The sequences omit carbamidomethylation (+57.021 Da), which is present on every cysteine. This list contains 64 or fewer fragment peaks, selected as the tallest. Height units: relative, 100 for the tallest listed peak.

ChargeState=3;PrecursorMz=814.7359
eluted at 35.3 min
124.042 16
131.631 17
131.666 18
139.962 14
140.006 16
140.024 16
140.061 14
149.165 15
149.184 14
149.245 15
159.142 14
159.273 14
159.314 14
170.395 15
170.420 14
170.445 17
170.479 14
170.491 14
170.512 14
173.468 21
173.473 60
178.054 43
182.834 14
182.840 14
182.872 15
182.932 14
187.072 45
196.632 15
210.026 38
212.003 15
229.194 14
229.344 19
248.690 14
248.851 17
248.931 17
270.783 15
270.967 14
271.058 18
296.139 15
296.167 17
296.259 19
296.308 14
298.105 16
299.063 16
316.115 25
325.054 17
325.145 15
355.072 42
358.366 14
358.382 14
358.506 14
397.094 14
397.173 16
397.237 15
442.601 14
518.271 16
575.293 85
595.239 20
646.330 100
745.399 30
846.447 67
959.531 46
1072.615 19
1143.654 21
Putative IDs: {"[Gln->pyro-Glu]-QVGEESLCNGEIAILTVAGGQGTR": 0.90}
Formula: C101H168N30O38S
Calculated mass: 2441.1857 Da
Mass error: +0.1 ppm
Explained intensity: 33%
Backbone bonds with an ion: 9 of 23
Source protein: Putative UDP-N-acetylglucosamine pyrophosphorylase (uap1, Q1PVM4)
Location: 100-123
Protein's organism: Kuenenia stuttgartiensis
Peak identities:
- int. GEE-H2O, 298.105
- int. GEE, 316.115
- b4, 397.173
- y5, 518.271
- y6, 575.293
- b6-H2O, 595.239
- y7, 646.330
- y8, 745.399
- y9, 846.447
- y10, 959.531
- y11, 1072.615
- y12, 1143.654

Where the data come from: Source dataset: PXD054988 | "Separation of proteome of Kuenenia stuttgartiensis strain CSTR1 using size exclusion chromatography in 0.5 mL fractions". Organism of origin: Candidatus Kuenenia stuttgartensis. Experimental condition: run type: fraction series; strain: CSTR1; material: cell extract; extract: size exclusion fraction F18 (0.5 mL); fraction: F18. The peptides come from proteins digested with trypsin. MS instrument: Orbitrap Fusion | fragmentation: HCD.